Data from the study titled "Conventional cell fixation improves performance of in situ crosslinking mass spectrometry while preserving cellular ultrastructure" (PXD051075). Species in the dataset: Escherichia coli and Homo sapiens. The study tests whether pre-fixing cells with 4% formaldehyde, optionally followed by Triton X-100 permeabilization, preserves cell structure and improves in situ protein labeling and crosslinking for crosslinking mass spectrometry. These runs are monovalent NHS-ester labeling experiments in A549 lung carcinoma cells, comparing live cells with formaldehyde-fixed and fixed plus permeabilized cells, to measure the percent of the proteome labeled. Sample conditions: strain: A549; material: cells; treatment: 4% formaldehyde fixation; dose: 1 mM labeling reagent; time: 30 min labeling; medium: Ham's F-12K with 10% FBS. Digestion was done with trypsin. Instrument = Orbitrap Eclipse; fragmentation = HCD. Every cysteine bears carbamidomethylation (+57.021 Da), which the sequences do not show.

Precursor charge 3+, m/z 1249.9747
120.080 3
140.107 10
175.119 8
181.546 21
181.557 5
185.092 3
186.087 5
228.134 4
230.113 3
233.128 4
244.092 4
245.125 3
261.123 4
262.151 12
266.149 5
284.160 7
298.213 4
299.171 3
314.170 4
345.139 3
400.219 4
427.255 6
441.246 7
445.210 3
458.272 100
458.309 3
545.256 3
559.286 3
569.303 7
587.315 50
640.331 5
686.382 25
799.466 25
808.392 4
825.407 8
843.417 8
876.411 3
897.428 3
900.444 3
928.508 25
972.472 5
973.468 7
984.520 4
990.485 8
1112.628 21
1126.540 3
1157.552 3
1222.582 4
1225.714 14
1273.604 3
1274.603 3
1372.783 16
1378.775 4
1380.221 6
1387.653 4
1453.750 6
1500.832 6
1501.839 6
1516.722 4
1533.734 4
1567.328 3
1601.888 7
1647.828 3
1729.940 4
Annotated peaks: y1 +R = 175.12, y2 +S = 262.15, y4 +PV = 458.27, y5 +E = 587.32, y6 +V = 686.38, y7 +L = 799.47, y8 +E = 928.51, y9 +K[+56.0262] = 1112.63, y10 +L = 1225.71, y11 +F = 1372.78, y12 +Q = 1500.83, y13 +T = 1601.89, y14 +Q = 1729.94, b2 +GQ = 186.09, b3 +L = 299.17, b4 +T = 400.22, b8 = 843.42, b9 +F = 990.49, y2-NH3 = 245.13, y4-NH3 = 441.25, y5-H2O = 569.30, b8-H2O = 825.41, b9-H2O = 972.47, b9-NH3 = 973.47, b14-NH3 = 1516.72, int(PS) = 185.09, int(QV) = 228.13, int(QT) = 230.11, int(PY-CO) = 233.13, int(DQ) = 244.09, int(PY) = 261.12, int(PSV-H2O) = 266.15, int(PSV) = 284.16, int(LK[+56.0262]) = 298.21, int(K[+56.0262]E) = 314.17, int(TDQ) = 345.14, int(LK[+56.0262]E) = 427.26, int(PYPS) = 445.21, int(PSVLNE) = 640.33, immonium F = 120.08, y12 13C = 1501.84
Hits: {"GQLTTDQVFPYPSVLNEEQTQFLK[+56.0262]ELVEPVSR": 0.90}
Mods: propionylation on K24
Elemental formula: C169H263N41O55
Intensity explained: 80%
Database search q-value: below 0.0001
Source protein: Very long-chain specific acyl-CoA dehydrogenase, mitochondrial (ACADVL, P49748)
Protein positions: 80-111
Taxon: Homo sapiens
Precursor neutral mass: 3746.902 Da